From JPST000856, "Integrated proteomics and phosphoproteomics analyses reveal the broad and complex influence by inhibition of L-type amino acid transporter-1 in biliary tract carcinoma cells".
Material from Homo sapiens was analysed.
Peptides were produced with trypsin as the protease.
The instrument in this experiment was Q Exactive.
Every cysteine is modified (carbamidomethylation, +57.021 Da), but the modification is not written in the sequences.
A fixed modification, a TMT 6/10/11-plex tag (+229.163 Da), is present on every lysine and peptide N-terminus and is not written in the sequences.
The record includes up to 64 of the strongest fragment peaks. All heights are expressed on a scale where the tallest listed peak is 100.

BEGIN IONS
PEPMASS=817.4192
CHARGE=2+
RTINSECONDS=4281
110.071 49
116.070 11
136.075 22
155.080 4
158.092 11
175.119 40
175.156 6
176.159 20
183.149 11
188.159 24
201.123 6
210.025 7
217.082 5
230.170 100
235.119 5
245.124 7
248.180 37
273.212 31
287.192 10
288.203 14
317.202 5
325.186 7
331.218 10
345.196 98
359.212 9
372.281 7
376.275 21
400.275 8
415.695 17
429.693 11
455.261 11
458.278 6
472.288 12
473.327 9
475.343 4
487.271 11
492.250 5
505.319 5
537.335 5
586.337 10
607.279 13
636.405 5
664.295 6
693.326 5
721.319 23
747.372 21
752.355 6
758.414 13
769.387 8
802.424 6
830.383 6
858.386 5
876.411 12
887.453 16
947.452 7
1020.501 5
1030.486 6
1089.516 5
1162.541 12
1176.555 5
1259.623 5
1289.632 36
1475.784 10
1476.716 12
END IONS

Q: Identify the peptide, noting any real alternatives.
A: N[Deamidated]LSSDEATNPISR
P(correct): 0.90
Other possibilities: none found

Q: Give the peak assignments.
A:
- y1-17, 158.09
- y1, 175.12
- tag ion, 230.17
- y2-17, 245.12
- a1, 317.20
- int NPI, 325.19
- b1, 345.20
- y4-17, 455.26
- b2, 458.28
- y4, 472.29
- b5, 747.37
- y7, 758.41
- b6, 876.41
- y8, 887.45
- b7, 947.45
- b8-18, 1030.49
- y10, 1089.52
- b9, 1162.54
- y11, 1176.56
- y12, 1289.63

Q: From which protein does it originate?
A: FMR1-interacting protein NUFIP2 (NUFIP2, Q7Z417), residues 110 to 122.

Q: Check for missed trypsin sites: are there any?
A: It has none.

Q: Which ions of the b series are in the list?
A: b1, b2, b5, b6, b7 and b9.